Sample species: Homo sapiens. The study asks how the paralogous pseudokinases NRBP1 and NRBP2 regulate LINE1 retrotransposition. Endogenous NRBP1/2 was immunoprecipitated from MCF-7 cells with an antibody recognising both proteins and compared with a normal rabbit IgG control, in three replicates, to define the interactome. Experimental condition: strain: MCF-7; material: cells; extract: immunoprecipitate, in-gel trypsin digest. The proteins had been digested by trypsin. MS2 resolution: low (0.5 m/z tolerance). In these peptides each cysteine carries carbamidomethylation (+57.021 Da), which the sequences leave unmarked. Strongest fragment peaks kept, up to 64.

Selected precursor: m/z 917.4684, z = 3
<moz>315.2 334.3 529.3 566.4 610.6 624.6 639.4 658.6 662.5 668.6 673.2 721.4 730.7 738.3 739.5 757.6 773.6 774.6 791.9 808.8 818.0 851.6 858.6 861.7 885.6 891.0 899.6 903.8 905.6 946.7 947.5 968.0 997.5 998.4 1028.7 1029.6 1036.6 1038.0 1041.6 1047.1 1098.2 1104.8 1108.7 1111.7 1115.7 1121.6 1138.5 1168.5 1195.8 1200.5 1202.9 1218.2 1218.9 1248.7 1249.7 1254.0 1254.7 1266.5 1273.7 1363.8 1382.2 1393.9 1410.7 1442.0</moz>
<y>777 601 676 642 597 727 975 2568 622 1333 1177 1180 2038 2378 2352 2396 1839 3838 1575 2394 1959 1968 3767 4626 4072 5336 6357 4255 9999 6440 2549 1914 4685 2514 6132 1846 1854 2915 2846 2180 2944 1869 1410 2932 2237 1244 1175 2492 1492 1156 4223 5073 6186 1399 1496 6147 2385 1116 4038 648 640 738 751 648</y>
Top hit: NHEEEVKGLQ(deam)AQIASSGLTVEVDAPK
Match confidence: tentative
Runners-up: NHEEEVKGLQAQ(deam)IASSGLTVEVDAPK [tentative]
The site of the modification is ambiguous.
Protein: Keratin, type I cytoskeletal 18 (KRT18, P05783); Protein positions: 216-241; Neutral mass: 2749.383 Da
Fragment matches for the leading candidate: 315.2 is y3 | 529.3 is y5 | 639.4 is b5 | 658.6 is y6 | 721.4 is b6-NH3 | 730.7 is b13-H2O++ | 738.3 is b6 | 757.6 is y7 | 774.6 is b22+++ or b14++ | 858.6 is y8 | 905.6 is b8-H2O or y18-H2O++ | 947.5 is b18++ | 997.5 is b19++ | 1028.7 is y10 | 1029.6 is y10 M+1 | 1036.6 is b9 | 1047.1 is b20++ | 1111.7 is b21++ | 1115.7 is y11 | 1202.9 is y12 | 1218.9 is b23++ | 1254.0 is b24++ | 1273.7 is y13